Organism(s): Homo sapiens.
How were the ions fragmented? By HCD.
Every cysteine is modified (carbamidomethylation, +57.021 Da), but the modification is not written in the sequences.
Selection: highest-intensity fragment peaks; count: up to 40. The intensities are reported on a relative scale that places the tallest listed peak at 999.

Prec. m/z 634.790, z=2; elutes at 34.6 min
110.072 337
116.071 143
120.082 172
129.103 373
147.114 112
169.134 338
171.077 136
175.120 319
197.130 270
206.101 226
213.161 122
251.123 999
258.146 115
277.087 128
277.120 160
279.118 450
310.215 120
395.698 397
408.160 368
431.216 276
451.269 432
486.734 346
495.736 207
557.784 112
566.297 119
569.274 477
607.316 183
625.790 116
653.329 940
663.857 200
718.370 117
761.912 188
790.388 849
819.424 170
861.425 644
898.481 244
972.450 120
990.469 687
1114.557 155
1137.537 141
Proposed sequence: MFEAHSDYIR (0.90)
PTMs: none
Elemental formula: C56H81N15O17S
Matched intensity: 71%
Protein's organism: Homo sapiens
Residues whose order the peaks leave open: Y8-I9
Ions assigned: Imm-H at 110.072 | Imm-F at 120.082 | y1 at 175.120 | a2 at 251.123 | int. FE at 277.120 | b2 at 279.118 | y6^2+ at 395.698 | b3 at 408.160 | y7^2+ at 431.216 | y3 at 451.269 | y8-H2O^2+ at 486.734 | y8^2+ at 495.736 | y4 at 566.297 | y9^2+ at 569.274 | precursor-H2O^2+ at 625.790 | y5 at 653.329 | y6 at 790.388 | y7 at 861.425 | y8-H2O at 972.450 | y8 at 990.469 | y9 at 1137.537